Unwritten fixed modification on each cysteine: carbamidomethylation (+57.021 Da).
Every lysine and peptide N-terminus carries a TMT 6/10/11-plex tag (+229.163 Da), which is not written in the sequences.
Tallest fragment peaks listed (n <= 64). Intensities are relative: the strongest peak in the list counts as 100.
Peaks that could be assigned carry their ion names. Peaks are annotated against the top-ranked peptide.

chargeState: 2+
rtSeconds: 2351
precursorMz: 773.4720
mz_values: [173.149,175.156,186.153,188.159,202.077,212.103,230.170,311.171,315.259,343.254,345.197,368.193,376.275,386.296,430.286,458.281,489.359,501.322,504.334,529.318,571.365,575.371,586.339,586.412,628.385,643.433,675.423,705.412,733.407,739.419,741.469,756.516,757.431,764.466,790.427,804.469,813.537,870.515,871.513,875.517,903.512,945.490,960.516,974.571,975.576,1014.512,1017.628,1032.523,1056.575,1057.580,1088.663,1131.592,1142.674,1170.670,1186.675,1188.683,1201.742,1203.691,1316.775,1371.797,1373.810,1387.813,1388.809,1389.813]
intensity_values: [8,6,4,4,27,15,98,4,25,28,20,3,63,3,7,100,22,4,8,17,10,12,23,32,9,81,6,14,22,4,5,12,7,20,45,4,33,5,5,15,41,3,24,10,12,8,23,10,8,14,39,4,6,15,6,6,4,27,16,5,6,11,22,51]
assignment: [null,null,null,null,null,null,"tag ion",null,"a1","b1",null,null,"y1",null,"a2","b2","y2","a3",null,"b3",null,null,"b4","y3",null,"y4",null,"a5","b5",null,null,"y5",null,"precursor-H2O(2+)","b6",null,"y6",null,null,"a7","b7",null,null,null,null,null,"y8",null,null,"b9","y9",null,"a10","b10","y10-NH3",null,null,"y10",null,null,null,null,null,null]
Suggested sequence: IDAGFGIGPLK [high]
PTMs: only the fixed ones
Formula: C67[13C]8H122N14[15N]2O18
Calculated mass: 1544.9332 Da
Precursor mass error: -2.4 ppm
Share of listed intensity explained: 69%
Bonds covered: 10 of 10
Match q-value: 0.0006
Neutral mass: 1544.929 Da
Stretches of unproven order: none

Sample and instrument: In terms of species, the sample is from Chryseobacterium sp. P567. Recorded for this sample: strain: WX1; material: cells; time: 24 h; medium: doxycycline degradation medium. The digest was prepared with trypsin. MS instrument: Orbitrap Exploris 480 | fragmentation: HCD.